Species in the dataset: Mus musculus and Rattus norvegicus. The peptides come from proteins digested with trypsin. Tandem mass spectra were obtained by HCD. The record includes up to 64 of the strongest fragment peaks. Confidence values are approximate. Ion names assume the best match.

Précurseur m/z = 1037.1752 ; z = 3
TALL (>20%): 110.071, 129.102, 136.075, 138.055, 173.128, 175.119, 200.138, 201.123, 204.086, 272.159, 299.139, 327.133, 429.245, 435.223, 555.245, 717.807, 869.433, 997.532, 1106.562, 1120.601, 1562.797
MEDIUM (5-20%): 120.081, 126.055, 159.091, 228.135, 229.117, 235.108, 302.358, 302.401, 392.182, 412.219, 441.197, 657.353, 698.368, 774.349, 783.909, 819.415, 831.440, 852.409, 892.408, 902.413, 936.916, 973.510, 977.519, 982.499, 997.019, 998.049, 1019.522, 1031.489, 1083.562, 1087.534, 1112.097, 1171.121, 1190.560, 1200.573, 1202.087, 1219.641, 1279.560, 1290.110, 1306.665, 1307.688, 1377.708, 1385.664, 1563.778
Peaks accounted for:
| m/z | ion |
|---|---|
| 175.119 | y1 +R |
| 977.519 | y8 |
| 1106.562 | y9 +E |
| 1219.641 | y10 +I |
| 1306.665 | y11 +S |
| 1377.708 | y12 +A |
| 1562.797 | y14 +GQ |
| 1202.087 | y22^2 |
| 228.135 | b2 +NL |
| 717.807 | b13^2 |
| 774.349 | b14^2 +L |
| 902.413 | b17^2 +GQA |
| 1279.560 | b12-H2O |
| 936.916 | b18-H2O^2 |
| 200.138 | a2 |
| 1031.489 | precursor-NH3^3 |
| 272.159 | internal-ASI |
| 110.071 | immonium H |
| 1307.688 | y11 iso1 |
| 1563.778 | y14 iso1 |
Peptide matches:
- NLLDNHTEGSSEHLGQASIETMMLNLVR (prob. 90%)
Modified residues: none
Monoisotopic mass: 3108.4968 Da
Precursor error: +2.2 ppm
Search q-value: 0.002
Observed mass: 3108.504 Da
Residues the ladder does not order: N1-L2, L3-H6, T7-H13, G15-Q16, T21-V27